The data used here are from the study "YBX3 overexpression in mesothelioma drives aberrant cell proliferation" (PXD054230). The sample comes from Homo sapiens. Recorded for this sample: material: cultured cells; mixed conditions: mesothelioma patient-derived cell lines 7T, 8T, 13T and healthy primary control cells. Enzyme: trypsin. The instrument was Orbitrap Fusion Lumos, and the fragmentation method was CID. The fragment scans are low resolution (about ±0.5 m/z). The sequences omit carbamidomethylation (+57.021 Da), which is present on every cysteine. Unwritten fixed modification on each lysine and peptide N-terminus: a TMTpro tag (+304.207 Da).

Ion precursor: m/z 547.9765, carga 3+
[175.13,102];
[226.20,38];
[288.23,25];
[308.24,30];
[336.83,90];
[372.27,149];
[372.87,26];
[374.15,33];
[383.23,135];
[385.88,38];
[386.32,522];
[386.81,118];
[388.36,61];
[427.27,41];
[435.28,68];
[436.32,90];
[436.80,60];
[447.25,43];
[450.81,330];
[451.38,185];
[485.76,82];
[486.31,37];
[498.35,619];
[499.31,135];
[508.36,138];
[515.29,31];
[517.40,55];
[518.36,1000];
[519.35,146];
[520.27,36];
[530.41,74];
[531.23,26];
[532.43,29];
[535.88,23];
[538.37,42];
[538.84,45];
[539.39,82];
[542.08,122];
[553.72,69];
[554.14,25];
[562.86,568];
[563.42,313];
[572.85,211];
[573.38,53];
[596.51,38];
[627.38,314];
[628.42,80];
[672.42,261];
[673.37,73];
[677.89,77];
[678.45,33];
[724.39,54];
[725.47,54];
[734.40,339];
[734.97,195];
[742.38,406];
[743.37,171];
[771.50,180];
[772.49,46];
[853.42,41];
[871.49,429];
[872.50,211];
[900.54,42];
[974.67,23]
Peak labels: 175.13 -> y1+, 288.23 -> y2+, 498.35 -> y4+, 627.38 -> y5+, 742.38 -> y6+, 871.49 -> y7+, 436.32 -> y7++, 485.76 -> y8++, 562.86 -> y10++, 447.25 -> b2+, 518.36 -> b3+, 672.42 -> b5+, 336.83 -> b5++, 771.50 -> b6+, 386.32 -> b6++, 900.54 -> b7+, 450.81 -> b7++, 508.36 -> b8++, 572.85 -> b9++, 677.89 -> b11++, 734.40 -> b12++, 383.23 -> y3-H2O+, 724.39 -> y6-H2O+, 853.42 -> y7-H2O+, 542.08 -> prec-H2O+++, 499.31 -> y4+ M+1, 519.35 -> b3+ M+1, 628.42 -> y5+ M+1, 673.37 -> b5+ M+1, 743.37 -> y6+ M+1, 772.49 -> b6+ M+1, 872.50 -> y7+ M+1
Best hit: AAAPGVEDEPLLR - high
Modified residues: only the fixed ones
Calculated monoisotopic mass: 1640.9058 Da
Mass error: +1.1 ppm
Bond coverage: 9 of 12
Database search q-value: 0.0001
From protein: Ribonucleoside-diphosphate reductase subunit M2 (RRM2, P31350)
Location: 62-74
Organism: Homo sapiens
Neutral mass: 1640.908 Da
Residues whose order the peaks leave open: A1-A2, P4-G5, P10-L11